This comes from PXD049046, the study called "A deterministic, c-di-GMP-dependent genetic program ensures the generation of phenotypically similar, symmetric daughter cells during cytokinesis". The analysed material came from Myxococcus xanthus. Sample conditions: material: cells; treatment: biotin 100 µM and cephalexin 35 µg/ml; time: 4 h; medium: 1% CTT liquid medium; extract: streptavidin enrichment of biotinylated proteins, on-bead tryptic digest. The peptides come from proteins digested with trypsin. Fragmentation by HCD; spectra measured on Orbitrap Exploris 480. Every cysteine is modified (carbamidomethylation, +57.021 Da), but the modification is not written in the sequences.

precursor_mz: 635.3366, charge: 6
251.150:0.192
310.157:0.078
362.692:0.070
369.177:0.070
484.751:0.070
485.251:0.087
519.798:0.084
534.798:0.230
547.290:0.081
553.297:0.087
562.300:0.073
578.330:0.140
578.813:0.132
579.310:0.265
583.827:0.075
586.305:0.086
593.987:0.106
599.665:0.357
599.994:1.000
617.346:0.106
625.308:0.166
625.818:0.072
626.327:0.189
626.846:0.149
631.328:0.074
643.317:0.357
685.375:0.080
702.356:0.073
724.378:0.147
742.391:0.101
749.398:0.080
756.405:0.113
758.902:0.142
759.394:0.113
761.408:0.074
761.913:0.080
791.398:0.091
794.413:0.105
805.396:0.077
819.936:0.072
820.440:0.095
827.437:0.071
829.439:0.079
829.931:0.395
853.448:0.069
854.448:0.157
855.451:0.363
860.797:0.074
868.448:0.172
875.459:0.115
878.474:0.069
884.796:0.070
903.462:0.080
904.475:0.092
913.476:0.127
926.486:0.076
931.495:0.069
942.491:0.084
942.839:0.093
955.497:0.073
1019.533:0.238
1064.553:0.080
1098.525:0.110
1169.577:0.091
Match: unknown
Observed mass: 3805.976 Da